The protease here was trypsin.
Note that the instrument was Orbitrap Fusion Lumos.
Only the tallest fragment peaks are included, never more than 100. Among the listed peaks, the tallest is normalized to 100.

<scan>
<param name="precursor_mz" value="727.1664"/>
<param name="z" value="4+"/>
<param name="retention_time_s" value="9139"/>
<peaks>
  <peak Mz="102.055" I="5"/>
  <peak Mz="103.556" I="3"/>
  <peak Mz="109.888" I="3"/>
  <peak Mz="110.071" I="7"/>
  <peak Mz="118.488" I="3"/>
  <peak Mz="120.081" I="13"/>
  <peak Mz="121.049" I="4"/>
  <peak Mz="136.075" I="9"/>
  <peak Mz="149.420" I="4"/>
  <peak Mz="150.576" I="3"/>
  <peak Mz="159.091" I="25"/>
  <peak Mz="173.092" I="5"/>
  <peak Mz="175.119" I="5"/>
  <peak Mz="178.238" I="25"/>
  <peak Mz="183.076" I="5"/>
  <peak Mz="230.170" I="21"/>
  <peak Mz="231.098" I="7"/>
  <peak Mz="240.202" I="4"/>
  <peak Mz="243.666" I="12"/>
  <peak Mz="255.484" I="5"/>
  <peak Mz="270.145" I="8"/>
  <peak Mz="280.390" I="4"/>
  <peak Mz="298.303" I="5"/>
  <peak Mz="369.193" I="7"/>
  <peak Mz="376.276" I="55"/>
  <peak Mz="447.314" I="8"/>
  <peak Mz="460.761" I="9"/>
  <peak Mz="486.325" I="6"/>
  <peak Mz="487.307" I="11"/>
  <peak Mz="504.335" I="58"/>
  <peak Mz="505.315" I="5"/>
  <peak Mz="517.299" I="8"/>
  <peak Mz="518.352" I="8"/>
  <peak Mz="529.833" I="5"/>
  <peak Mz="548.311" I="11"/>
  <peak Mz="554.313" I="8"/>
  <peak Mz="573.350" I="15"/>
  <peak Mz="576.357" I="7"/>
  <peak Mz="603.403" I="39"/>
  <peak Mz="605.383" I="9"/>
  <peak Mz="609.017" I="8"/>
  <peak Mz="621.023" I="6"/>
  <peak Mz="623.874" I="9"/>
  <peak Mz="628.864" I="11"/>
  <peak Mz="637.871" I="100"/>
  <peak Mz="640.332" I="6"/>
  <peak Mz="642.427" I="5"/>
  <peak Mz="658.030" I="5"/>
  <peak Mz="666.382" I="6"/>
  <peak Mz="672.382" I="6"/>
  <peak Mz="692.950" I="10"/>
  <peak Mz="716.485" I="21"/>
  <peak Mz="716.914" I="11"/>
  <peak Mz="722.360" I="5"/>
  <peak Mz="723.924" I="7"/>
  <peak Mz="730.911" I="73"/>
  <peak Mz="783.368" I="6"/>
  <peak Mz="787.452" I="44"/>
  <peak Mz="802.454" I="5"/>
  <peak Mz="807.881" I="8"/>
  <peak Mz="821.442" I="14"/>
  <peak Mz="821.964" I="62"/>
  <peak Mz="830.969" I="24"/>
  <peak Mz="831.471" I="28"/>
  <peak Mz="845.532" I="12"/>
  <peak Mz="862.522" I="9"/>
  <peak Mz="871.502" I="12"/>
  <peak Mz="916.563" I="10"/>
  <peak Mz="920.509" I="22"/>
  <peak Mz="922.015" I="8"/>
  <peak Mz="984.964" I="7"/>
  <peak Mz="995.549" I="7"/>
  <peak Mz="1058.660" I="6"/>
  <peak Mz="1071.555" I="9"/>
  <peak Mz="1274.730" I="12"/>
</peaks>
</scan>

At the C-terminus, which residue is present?
Lysine (K).

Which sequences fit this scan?
[TMT6plex]-K[TMT6plex]EAASLSEWLSVTEAELVQK[TMT6plex] (near certain, 99%)

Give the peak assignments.
376.28 y1; 504.34 y2; 603.40 y3; 716.49 y4; 845.53 y5; 916.56 y6; 1058.66 b6; 529.83 b6 2+; 573.35 b7 2+; 1274.73 b8; 637.87 b8 2+; 730.91 b9 2+; 787.45 b10 2+; 830.97 b11 2+; 995.55 b14 2+; 486.33 y2-H2O; 487.31 y2-NH3; 628.86 b8-H2O 2+; 821.96 b11-H2O 2+; 871.50 b12-H2O 2+; 922.02 b13-H2O 2+; 231.10 int. TE; 102.06 imm E; 159.09 imm W; 230.17 whole tag; 831.47 b11 2+ 13C

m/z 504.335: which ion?
m/z 504.335: y2, the last 2 residues (QK), charge 1+.

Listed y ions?
y1, y2, y3, y4, y5 and y6.

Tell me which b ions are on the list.
b6, b7, b8, b9, b10, b11 and b14.

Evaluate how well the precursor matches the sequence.
The m/z should be 727.1677 in theory, so the error is -1.8 ppm.